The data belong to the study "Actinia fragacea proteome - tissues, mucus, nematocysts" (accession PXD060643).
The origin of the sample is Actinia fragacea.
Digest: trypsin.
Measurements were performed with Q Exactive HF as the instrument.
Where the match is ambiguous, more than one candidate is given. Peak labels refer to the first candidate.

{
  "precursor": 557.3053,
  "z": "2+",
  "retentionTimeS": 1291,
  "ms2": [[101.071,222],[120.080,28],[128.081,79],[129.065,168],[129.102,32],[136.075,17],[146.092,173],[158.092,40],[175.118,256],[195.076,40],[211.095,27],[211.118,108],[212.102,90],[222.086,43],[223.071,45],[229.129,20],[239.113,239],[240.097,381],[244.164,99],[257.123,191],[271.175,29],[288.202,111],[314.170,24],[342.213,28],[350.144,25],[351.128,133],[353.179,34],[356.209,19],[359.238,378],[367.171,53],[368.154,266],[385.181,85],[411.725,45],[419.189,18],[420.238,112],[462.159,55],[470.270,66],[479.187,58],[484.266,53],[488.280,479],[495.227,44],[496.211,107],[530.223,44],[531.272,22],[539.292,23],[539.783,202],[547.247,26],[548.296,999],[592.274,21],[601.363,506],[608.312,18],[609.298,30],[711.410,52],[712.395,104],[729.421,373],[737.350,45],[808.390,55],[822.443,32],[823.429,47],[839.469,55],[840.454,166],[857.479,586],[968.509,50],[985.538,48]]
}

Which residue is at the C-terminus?
Arginine (R).

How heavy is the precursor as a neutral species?
Mass (neutral) 1112.596 Da, computed as (m/z − 1.00728) × 2.

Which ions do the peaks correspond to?
175.118 -> y1, 288.202 -> y2, 359.238 -> y3, 488.280 -> y4, 601.363 -> y5, 729.421 -> y6, 857.479 -> y7, 985.538 -> y8, 257.123 -> b2, 385.181 -> b3, 158.092 -> y1-NH3, 271.175 -> y2-NH3, 342.213 -> y3-NH3, 470.270 -> y4-H2O, 711.410 -> y6-H2O, 712.395 -> y6-NH3, 356.209 -> y6-H2O 2+, 839.469 -> y7-H2O, 840.454 -> y7-NH3, 420.238 -> y7-H2O 2+, 968.509 -> y8-NH3, 484.266 -> y8-H2O 2+, 239.113 -> b2-H2O, 240.097 -> b2-NH3, 367.171 -> b3-H2O, 368.154 -> b3-NH3, 495.227 -> b4-H2O, 496.211 -> b4-NH3, 608.312 -> b5-H2O, 609.298 -> b5-NH3, 737.350 -> b6-H2O, 808.390 -> b7-H2O, 101.071 -> a1, 229.129 -> a2, 548.296 -> precursor-H2O 2+, 314.170 -> int. LEA

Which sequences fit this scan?
QQQQLEALR - very high, 99%

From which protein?
ATP synthase F1 subunit epsilon (LOC116298165, A0A6P8I3I4, Actinia tenebrosa), residues 73 to 81.

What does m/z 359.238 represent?
m/z 359.238 is labelled y3, which refers to the last 3 residues (ALR), charge 1+.

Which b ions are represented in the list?
b2 and b3.

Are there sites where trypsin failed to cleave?
No site was missed.